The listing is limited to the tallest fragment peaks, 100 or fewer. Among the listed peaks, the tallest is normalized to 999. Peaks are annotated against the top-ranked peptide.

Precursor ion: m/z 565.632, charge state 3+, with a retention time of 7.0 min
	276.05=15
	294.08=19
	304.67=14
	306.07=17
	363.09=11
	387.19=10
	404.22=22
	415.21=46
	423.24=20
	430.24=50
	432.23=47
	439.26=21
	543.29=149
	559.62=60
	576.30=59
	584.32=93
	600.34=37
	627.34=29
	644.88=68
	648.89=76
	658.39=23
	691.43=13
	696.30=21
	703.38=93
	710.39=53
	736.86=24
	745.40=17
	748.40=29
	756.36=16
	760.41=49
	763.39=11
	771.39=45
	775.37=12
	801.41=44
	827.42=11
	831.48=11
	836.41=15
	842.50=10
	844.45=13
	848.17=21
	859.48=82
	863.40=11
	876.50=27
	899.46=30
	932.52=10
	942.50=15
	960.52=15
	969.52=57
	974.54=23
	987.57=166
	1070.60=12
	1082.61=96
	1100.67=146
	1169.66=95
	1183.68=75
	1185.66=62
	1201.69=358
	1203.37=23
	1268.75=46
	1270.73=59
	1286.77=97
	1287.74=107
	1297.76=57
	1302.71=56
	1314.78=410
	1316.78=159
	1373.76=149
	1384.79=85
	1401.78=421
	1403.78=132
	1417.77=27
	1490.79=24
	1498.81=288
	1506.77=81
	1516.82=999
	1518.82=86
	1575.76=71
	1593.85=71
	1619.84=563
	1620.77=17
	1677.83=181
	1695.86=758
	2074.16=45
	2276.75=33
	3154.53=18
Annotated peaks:
294.08,y3
363.09,y4-H2O
415.21,b4
430.24,b8 2+
543.29,b5
559.62,parent-H2O 3+
648.89,b12-H2O 2+
801.41,b15-H2O 2+
831.48,a8
836.41,y8
859.48,b8
987.57,b9
1100.67,b10
1183.68,b11-H2O
1201.69,b11
1297.76,b12-NH3
1314.78,b12
1384.79,b13-NH3
1498.81,b14-H2O
1516.82,b14
1619.84,b15
Candidate: SRNGKTSKKITISDCG (prob. 0.99)
Modifications: none
Elemental formula: C68H123N23O25S
Theoretical neutral mass: 1693.8781 Da
Intensity explained: 48%
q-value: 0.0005
Protein match: Peptidyl-prolyl cis-trans isomerase A (Ppia, P17742)

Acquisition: The sample material stems from Mus musculus. No digest: the peptides were measured without adding a protease. The mass spectrometer was timsTOF Pro.